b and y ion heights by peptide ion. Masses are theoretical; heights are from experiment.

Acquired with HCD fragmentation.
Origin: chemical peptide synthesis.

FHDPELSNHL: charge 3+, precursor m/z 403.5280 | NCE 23
132.102 23.7 [y1]; 200.584 1.0 [b3++]; 235.622 5.9 [y4++];
269.161 18.9 [y2]; 285.135 18.7 [b2]; 292.164 12.5 [y5++];
313.632 13.2 [b5++]; 370.174 1.8 [b6++]; 383.204 12.9 [y3];
400.162 46.1 [b3]; 470.236 100.0 [y4]; 497.214 22.5 [b4];
583.320 49.7 [y5]; 626.257 84.0 [b5]; 712.362 1.5 [y6];
739.341 5.1 [b6]

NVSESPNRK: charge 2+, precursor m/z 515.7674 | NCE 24
147.113 3.3 [y1]; 214.119 41.3 [b2]; 301.151 3.3 [b3];
409.212 36.7 [y7++]; 430.193 3.0 [b4]; 458.746 10.6 [y8++];
514.310 14.1 [y4]; 517.225 2.7 [b5]; 601.342 22.4 [y5];
730.384 13.1 [y6]; 817.416 100.0 [y7]; 884.422 2.4 [b8]

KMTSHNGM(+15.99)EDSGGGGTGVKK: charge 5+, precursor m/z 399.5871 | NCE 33
147.113 34.8 [y1]; 235.141 7.7 [y8+++]; 266.676 12.2 [y5++];
275.208 36.2 [y2]; 293.144 19.2 [b5++]; 295.187 16.5 [y6++];
323.698 47.1 [y7++]; 350.166 45.8 [b6++]; 352.208 70.2 [y8++];
374.276 7.4 [y3]; 378.677 100.0 [b7++]; 380.719 48.5 [y9++];
424.235 9.6 [y10++]; 431.298 43.0 [y4]; 452.194 33.6 [b8++];
516.716 15.5 [b9++]; 532.345 13.9 [y5]; 574.229 11.9 [b10++];
585.281 14.7 [b5]; 589.367 22.8 [y6]; 646.388 13.5 [y7];
703.410 17.0 [y8]; 756.346 6.0 [b7]; 760.431 8.0 [y9]

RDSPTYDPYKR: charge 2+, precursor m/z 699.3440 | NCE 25
175.119 13.5 [y1]; 272.135 5.5 [b2]; 359.167 1.0 [b3];
563.330 100.0 [y4]; 835.358 97.7 [b7]; 1039.521 1.2 [y8];
1126.553 4.1 [y9]; 1223.569 10.6 [b10]; 1241.580 1.4 [y10]

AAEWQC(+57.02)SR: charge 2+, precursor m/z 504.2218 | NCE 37
143.081 53.1 [b2]; 175.119 16.1 [y1]; 262.151 19.3 [y2];
272.124 10.2 [b3]; 275.624 0.8 [y4++]; 368.663 3.1 [y5++];
422.182 62.1 [y3]; 458.203 1.8 [b4]; 550.240 84.3 [y4];
736.320 100.0 [y5]; 746.293 0.3 [b6]; 865.362 46.3 [y6];
936.399 6.8 [y7]

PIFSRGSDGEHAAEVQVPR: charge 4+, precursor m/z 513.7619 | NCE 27
136.589 1.6 [y2++]; 175.119 6.8 [y1]; 186.124 1.9 [y3++];
211.144 15.1 [b2]; 272.172 17.0 [y2]; 299.687 3.6 [y5++];
364.208 1.7 [y6++]; 371.240 13.6 [y3]; 395.188 39.4 [b11+++];
418.867 22.7 [b12+++]; 430.717 2.0 [b8++]; 442.546 19.3 [b13+++];
485.560 22.1 [b14+++]; 499.299 30.3 [y4]; 503.775 10.4 [y9++];
518.583 2.8 [b15+++]; 523.749 16.0 [b10++]; 561.269 4.8 [b16+++];
565.612 8.5 [y16+++]; 592.278 18.1 [b11++]; 596.807 8.3 [y11++];
598.367 22.2 [y5]; 614.634 100.0 [y17+++]; 627.797 6.8 [b12++];
652.329 58.4 [y18+++]; 663.315 8.6 [b13++]; 727.410 33.2 [y6];
727.837 18.5 [b14++]; 777.371 7.2 [b15++]; 798.447 36.3 [y7];
841.400 3.1 [b16++]; 869.484 15.4 [y8]

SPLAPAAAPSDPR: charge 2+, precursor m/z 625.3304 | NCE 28
175.119 1.6 [y1]; 185.092 5.5 [b2]; 272.172 100.0 [y2];
298.176 32.5 [b3]; 357.182 0.3 [y7++]; 369.213 52.9 [b4];
441.227 11.9 [y9++]; 466.266 3.1 [b5]; 476.746 3.0 [y10++];
537.303 2.6 [b6]; 571.283 7.7 [y5]; 581.814 2.2 [y12++];
608.340 5.0 [b7]; 642.321 4.8 [y6]; 679.377 8.3 [b8];
713.358 3.9 [y7]; 776.430 0.4 [b9]; 784.395 3.1 [y8];
881.448 64.6 [y9]; 952.485 6.0 [y10]; 978.489 10.8 [b11];
1065.569 2.1 [y11]

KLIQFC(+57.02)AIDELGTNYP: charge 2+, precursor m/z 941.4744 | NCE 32
116.071 100.0 [y1]; 279.134 65.4 [y2]; 355.270 24.4 [b3];
609.813 26.7 [b10++]; 630.397 25.0 [b5]; 790.428 20.0 [b6];
861.465 46.7 [b7]; 883.943 22.9 [b15++]; 974.549 67.2 [b8];
1089.576 42.8 [b9]; 1218.619 68.0 [b10]; 1331.703 20.4 [b11]

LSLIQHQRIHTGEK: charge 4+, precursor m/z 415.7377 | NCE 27
147.113 10.5 [y1]; 201.123 30.8 [b2]; 276.155 1.0 [y2];
314.207 3.3 [b3]; 333.177 4.3 [y3]; 369.200 2.4 [y9+++];
409.575 0.4 [b10+++]; 411.886 2.2 [y10+++]; 420.738 3.3 [y7++];
434.225 8.6 [y4]; 443.258 1.1 [b11+++]; 449.581 31.6 [y11+++];
484.767 15.8 [y8++]; 487.276 47.4 [y12+++]; 488.788 1.4 [b8++];
505.279 1.6 [b13+++]; 516.286 100.0 [y13+++]; 553.297 45.2 [y9++];
571.283 3.9 [y5]; 617.326 63.1 [y10++]; 673.868 89.3 [y11++];
684.367 1.9 [y6]; 730.410 2.9 [y12++]; 840.469 1.3 [y7];
968.527 1.9 [y8]; 976.569 0.5 [b8]; 1105.586 0.8 [y9]

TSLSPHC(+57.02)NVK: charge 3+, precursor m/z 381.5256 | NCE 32
147.113 28.9 [y1]; 189.087 14.3 [b2]; 246.181 4.7 [y2];
329.160 86.7 [y5++]; 377.687 100.0 [y6++]; 421.203 36.3 [y7++];
477.745 8.1 [y8++]; 520.255 42.3 [y4]; 521.261 19.0 [y9++];
657.314 47.7 [y5]; 754.366 43.5 [y6]; 841.398 23.2 [y7]

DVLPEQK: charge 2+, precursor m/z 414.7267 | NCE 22
147.113 0.9 [y1]; 215.103 70.5 [b2]; 251.137 3.2 [y4++];
275.171 7.6 [y2]; 307.679 17.2 [y5++]; 328.187 10.6 [b3];
404.214 2.4 [y3]; 501.267 100.0 [y4]; 614.351 80.6 [y5]

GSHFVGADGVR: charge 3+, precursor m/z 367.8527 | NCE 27
145.061 1.5 [b2]; 166.108 1.8 [y3++]; 175.119 25.0 [y1];
223.622 5.4 [y4++]; 259.140 2.9 [y5++]; 274.187 11.7 [y2];
282.120 24.1 [b3]; 287.651 1.4 [y6++]; 293.143 0.7 [b6++];
328.661 1.8 [b7++]; 331.209 100.0 [y3]; 386.175 1.1 [b8++];
429.188 18.8 [b4]; 446.236 97.6 [y4]; 464.220 1.8 [b10++];
479.249 0.9 [y9++]; 517.273 18.6 [y5]; 528.257 10.7 [b5];
574.294 28.5 [y6]; 585.278 26.0 [b6]; 656.315 8.2 [b7]

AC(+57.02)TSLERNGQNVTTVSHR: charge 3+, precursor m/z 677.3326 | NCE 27
232.075 25.8 [b2]; 333.123 4.0 [b3]; 350.690 5.0 [y6++];
399.210 4.0 [y3]; 400.225 2.9 [y7++]; 457.246 7.1 [y8++];
498.278 7.2 [y4]; 559.256 3.9 [b10++]; 599.326 20.8 [y5];
616.278 22.1 [b11++]; 665.812 17.5 [b12++]; 684.858 4.4 [y12++];
700.374 60.1 [y6]; 749.379 21.3 [y13++]; 799.442 9.1 [y7];
805.922 14.5 [y14++]; 849.438 43.7 [y15++]; 899.961 100.0 [y16++];
913.485 4.3 [y8]; 1117.505 8.0 [b10]